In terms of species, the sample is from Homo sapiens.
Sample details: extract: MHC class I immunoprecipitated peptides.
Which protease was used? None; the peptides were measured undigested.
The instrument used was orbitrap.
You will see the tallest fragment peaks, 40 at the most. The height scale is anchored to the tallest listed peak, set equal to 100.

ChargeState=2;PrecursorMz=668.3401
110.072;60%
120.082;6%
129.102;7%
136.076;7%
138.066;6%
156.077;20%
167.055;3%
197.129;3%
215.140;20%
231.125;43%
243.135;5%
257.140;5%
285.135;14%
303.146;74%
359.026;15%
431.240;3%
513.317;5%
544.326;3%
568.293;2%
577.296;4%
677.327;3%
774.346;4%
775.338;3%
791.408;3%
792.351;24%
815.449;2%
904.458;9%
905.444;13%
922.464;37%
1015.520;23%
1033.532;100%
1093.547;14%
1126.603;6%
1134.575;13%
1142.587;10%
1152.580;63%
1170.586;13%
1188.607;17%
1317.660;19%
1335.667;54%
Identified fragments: 303.15 is y2 +HF | 431.24 is y3 +K | 544.33 is y4 +L | 815.45 is y6 +RD | 1093.55 is y8 +YD | 243.14 is b2 +EL | 677.33 is b5 +YDR | 792.35 is b6 +D | 905.44 is b7 +L | 1033.53 is b8 +K | 1170.59 is b9 +H | 285.14 is y2-H2O | 1188.61 is y9-H2O | 774.35 is b6-H2O | 1015.52 is b8-H2O | 1152.58 is b9-H2O | 215.14 is a2 | 1335.67 is p | 513.32 is int(RDLK) | 110.07 is imm(H) | 120.08 is imm(F) | 136.08 is imm(Y)
Call: ELYDRDLKHF
Confidence in the match: 99%
Mods: none
Formula: C61H90N16O18
Monoisotopic mass: 1334.6619 Da
Intensity explained: 72%
Backbone bonds with an ion: 7 of 9
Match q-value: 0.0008
From protein: U3 small nucleolar RNA-associated protein 15 homolog (UTP15, Q8TED0)
Location: 362-371
Observed mass: 1334.666 Da